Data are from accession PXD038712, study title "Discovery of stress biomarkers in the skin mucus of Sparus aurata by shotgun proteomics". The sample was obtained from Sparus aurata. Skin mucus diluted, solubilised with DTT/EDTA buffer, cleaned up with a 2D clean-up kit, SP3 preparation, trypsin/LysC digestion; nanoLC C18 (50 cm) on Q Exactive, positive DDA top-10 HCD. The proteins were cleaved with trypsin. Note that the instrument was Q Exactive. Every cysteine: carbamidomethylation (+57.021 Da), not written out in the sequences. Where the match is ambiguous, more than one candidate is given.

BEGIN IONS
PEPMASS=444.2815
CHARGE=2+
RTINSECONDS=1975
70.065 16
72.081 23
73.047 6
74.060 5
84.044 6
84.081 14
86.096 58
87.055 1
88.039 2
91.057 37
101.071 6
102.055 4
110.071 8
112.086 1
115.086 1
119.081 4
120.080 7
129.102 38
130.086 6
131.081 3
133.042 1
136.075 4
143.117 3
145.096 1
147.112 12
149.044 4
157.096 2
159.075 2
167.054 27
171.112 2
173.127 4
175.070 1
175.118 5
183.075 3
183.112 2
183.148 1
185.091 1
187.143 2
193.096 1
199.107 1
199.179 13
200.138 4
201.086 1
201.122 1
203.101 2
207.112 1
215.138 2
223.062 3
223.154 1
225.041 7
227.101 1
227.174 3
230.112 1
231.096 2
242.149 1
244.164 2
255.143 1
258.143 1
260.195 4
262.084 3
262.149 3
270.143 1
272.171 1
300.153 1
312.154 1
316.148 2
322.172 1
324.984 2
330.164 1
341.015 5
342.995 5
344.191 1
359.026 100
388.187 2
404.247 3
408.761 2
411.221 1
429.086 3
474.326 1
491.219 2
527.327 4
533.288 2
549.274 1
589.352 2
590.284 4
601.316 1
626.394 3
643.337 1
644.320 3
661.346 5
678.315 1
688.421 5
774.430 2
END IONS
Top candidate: AKVDTLLK
Chance of being right: 90%
Modified residues: none; Chemical formula: C40H74N10O12; Explained intensity: 33%; Backbone bonds with an ion: 7 of 7; Observed mass: 886.548 Da; Order not shown by the fragments: none
Peaks accounted for: immonium L/I at 86.10, y1-18 at 129.10, immonium V at 72.08, immonium K-17 at 84.08, y1 at 147.11, y1-17 at 130.09, immonium T at 74.06, y6 at 688.42, y2 at 260.20, b2 at 200.14, y5 at 589.35, immonium D at 88.04, y7^2 at 408.76, int VDT at 316.15, b2-17 at 183.11, b5^2 at 258.14, int DTL-18 at 312.15, y4 at 474.33, int DTL at 330.16, b4-17^2 at 199.11